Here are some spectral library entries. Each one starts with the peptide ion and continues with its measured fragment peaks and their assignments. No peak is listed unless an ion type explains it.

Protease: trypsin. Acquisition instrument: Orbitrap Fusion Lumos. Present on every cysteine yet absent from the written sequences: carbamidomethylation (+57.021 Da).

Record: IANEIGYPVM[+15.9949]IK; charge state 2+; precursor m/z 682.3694
129.102	387	y1-H2O
130.086	129	y1-NH3
136.076	404	immonium Y
147.113	235	y1
157.134	219	a2
169.134	60	internal-PV-CO
185.129	274	b2
186.088	124	internal-AN
197.129	91	internal-PV
215.140	121	internal-EI-CO
216.098	187	internal-NE-CO
226.083	189	internal-NE-H2O
243.135	68	internal-EI
244.094	465	internal-NE
260.197	61	y2
299.173	251	b3
315.131	252	internal-ANE
339.168	67	internal-NEI-H2O
343.236	78	y3-CH4SO
344.165	196	internal-PVM[+15.9949]
357.178	154	internal-NEI
400.221	150	a4
407.234	166	y3
411.191	140	b4-NH3
417.216	63	internal-GYPV
428.216	369	b4
457.245	82	internal-PVM[+15.9949]I
539.357	419	y5-CH4SO
603.355	886	y5
702.417	79	y6-CH4SO
759.441	575	y7-CH4SO
766.418	202	y6
823.439	999	y7
872.524	233	y8-CH4SO
936.522	440	y8
1001.562	68	y9-CH4SO
1065.575	84	y9
1250.645	75	y11
Probability: 99%

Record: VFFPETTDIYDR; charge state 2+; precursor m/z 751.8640
136.076	87	immonium Y
158.092	14	y1-NH3
175.119	189	y1
199.108	94	internal-PE-CO
217.134	27	internal-FP-CO
219.150	442	a2
227.103	132	internal-PE
245.129	40	internal-FP
247.145	400	b2
273.120	14	y2-NH3
328.152	43	internal-PET
374.172	19	internal-FPE
394.214	20	b3
453.210	65	y3
544.226	45	internal-PETTD
546.255	96	y9-H2O^2
555.261	272	y9^2
566.295	173	y4
628.795	75	y10^2
657.314	13	internal-PETTDI
663.312	13	y5-H2O
681.319	61	y5
782.369	109	y6
865.401	22	y7-H2O
883.417	373	y7
994.450	55	y8-H2O
1012.459	269	y8
1091.504	33	y9-H2O
1092.482	26	y9-NH3
1109.511	999	y9
1256.579	188	y10
1403.644	22	y11
Probability: 99%